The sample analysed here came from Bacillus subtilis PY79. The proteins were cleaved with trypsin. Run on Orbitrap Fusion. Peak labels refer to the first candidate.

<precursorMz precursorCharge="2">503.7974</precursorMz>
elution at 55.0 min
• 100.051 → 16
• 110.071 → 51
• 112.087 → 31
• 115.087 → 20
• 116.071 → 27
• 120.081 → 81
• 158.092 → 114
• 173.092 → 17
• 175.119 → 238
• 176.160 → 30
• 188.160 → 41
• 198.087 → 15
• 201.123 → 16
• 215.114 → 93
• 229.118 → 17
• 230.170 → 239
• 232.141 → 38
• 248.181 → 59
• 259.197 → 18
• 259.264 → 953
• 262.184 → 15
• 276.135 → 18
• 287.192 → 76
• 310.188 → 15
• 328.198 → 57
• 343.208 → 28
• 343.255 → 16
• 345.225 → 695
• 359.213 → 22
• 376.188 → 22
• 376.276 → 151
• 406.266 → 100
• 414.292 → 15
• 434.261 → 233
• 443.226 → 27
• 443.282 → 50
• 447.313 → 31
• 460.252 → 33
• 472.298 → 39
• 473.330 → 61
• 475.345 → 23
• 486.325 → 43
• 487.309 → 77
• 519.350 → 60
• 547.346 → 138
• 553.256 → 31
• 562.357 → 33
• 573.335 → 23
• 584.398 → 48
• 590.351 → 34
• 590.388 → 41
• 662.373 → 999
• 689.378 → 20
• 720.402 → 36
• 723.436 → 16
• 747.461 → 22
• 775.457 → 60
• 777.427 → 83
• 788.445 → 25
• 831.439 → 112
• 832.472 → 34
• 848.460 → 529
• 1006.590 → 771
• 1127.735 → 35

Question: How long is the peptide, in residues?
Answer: Residues: 7.

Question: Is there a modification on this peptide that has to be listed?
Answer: Yes, record a TMT 6/10/11-plex tag on the N-terminus.

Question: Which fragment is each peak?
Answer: 112.09 [Imm-R-17], 120.08 [Imm-F], 158.09 [y1-17], 175.12 [y1], 201.12 [internal-EV-28], 215.11 [y2-17], 229.12 [internal-EV], 230.17 [intact tag], 232.14 [y2], 259.20 [a1], 287.19 [b1], 328.20 [y3-17], 345.23 [y3], 376.19 [internal-FEV], 406.27 [a2], 434.26 [b2], 573.34 [y5], 662.37 [b4], 720.40 [y6], 747.46 [a5], 775.46 [b5], 832.47 [b6], 1006.59 [prec]

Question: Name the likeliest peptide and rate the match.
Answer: [+229.1629]-GFEVIGR
How sure: high

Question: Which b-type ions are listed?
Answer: b1, b2, b4, b5 and b6.

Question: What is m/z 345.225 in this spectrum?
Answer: m/z 345.225: y3, the last 3 residues (IGR), charge 1+.